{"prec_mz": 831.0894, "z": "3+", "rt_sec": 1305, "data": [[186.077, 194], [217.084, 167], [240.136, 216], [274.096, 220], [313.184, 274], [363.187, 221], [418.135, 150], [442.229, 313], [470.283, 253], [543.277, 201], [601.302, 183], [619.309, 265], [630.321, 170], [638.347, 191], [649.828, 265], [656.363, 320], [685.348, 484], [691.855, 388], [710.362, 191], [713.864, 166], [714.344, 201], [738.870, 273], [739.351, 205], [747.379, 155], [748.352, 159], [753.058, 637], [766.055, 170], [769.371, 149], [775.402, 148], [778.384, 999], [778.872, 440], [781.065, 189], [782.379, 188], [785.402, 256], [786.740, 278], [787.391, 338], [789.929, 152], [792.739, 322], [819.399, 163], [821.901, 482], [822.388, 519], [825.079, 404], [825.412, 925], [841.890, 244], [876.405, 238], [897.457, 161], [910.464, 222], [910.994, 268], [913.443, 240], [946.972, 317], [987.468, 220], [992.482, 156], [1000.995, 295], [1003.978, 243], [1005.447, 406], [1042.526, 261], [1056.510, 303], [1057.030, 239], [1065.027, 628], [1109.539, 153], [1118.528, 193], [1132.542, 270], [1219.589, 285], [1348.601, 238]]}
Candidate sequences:
- RLRLREDENAEPVGTTYQKTD	90%
Modified residues: none
Calculated monoisotopic mass: 2490.2463 Da
Precursor error: +0.0 ppm
Cleavages seen: 5 of 20
Protein match: Drebrin (DBN1, Q16643)
Residues: 147-167
Taxon: Homo sapiens
What each peak is:
217.084	y2-H2O
363.187	y3
470.283	b7++
619.309	int PVGTTY
691.855	b11++
789.929	b13++
825.079	prec-H2O+++
825.412	prec-NH3+++
910.464	b16-H2O++
913.443	y8
992.482	b17-NH3++
1000.995	b17++
1056.510	b18-NH3++
1065.027	b18++
1109.539	y10

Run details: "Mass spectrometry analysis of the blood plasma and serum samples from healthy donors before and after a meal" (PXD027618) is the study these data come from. Sample species: Homo sapiens. Healthy donors gave serum before a meal and 3, 5, 7 and 9 h after a meal to follow how microbiota-derived (non-human) peptides in the bloodstream change over time after food intake. Serum peptidomes were searched against a combined human and human-microbiota protein database. The sample: material: blood serum; clinical group: healthy; extract: endogenous peptides (below 10 kDa ultrafiltrate, C18 desalted). Digestion enzyme: none used. Spectrometer: Q Exactive HF.